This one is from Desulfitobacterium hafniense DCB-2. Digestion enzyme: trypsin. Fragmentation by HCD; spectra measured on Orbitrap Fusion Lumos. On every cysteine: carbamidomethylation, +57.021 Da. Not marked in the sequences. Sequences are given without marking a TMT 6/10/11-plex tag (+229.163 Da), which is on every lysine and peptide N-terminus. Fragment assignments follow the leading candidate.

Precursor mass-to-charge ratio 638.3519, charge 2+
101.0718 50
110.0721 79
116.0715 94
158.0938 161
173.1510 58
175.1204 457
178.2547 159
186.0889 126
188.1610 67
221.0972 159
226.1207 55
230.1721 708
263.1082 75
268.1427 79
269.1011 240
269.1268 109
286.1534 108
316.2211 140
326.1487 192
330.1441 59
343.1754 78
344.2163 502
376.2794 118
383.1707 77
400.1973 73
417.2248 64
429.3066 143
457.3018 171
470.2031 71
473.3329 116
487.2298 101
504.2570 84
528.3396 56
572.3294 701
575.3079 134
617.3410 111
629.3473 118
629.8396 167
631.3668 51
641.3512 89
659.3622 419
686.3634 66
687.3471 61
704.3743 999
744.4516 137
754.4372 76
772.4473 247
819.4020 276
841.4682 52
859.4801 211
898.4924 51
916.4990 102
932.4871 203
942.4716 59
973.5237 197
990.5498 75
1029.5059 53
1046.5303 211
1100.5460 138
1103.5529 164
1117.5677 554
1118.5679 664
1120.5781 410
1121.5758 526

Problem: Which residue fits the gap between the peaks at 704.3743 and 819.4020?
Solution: The residue matching the gap of 115.0277 is aspartate (D), residue mass 115.0269.

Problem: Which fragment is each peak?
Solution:
y1+: 175.1204
y4+: 417.2248
y5+: 504.2570
y6+: 617.3410
y7+: 704.3743
y8+: 819.4020
y9+: 932.4871
b1+: 344.2163
b2+: 457.3018
b3+: 572.3294
b4+: 659.3622
b5+: 772.4473
b6+: 859.4801
b7+: 916.4990
b8+: 973.5237
y1-NH3+: 158.0938
y2-NH3+: 286.1534
y3-NH3+: 343.1754
y4-NH3+: 400.1973
y5-NH3+: 487.2298
y7-H2O+: 686.3634
y7-NH3+: 687.3471
b4-H2O+: 641.3512
b5-H2O+: 754.4372
b6-H2O+: 841.4682
b7-H2O+: 898.4924
a1+: 316.2211
a2+: 429.3066
a4+: 631.3668
a5+: 744.4516
prec-H2O++: 629.3473
prec-NH3++: 629.8396
int. GQ: 186.0889
int. SGGQ: 330.1441
Imm-Q: 101.0718
cleaved tag: 230.1721

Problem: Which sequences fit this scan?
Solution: NIDSLSGGQR, probability 0.99

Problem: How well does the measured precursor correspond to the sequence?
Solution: The error is +8.7 ppm, given a calculated m/z of 638.3464.

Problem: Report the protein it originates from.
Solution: Spermidine/putrescine import ATP-binding protein PotA (potA, Q24XJ2), residues 132 to 141.